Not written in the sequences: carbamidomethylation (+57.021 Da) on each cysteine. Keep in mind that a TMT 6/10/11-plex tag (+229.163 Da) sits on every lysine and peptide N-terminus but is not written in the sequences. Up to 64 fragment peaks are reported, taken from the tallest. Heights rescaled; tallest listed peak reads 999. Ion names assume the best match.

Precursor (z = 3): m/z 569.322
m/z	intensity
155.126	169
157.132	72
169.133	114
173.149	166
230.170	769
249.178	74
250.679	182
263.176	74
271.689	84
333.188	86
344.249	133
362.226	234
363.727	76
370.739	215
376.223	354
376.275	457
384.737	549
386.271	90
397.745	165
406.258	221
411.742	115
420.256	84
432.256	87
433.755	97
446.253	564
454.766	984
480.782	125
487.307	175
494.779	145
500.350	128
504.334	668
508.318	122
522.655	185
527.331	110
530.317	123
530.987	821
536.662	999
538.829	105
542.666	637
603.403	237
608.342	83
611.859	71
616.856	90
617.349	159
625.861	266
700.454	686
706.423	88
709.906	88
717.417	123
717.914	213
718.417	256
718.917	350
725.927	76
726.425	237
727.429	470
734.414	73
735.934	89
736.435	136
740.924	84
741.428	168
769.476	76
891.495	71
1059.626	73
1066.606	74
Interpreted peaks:
ion	m/z
cleaved tag	230.170
b2-NH3++	263.176
b2++	271.689
b4-NH3++	376.223
y1+	376.275
b4++	384.737
b1+	386.271
b5-NH3++	411.742
b5++	420.256
b6-H3PO4++	454.766
y2-NH3+	487.307
y2+	504.334
prec-H3PO4+++	536.662
y3+	603.403
y9-H3PO4++	611.859
b9-H3PO4++	616.856
y4+	700.454
y5-H3PO4+	769.476
y8-H3PO4+	1066.606
Best hit: RRPEAS[+79.9663]PVQK
Chance of being right: 0.99
Mods: phosphorylation on S6
Chemical formula: C65[13C]8H127N20[15N]2O22P
Intensity explained: 45%
From protein: MAP7 domain-containing protein 1 (MAP7D1, Q3KQU3)
Location: 405-414

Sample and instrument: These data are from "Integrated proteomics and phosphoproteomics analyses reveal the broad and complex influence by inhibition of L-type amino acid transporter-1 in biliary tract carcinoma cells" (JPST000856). The sample derives from Homo sapiens. The sample: strain: HuCCT1; material: biliary tract cancer cells; extract: IMAC phosphopeptide enrichment. The enzyme used for digestion was trypsin. MS/MS acquired on Q Exactive.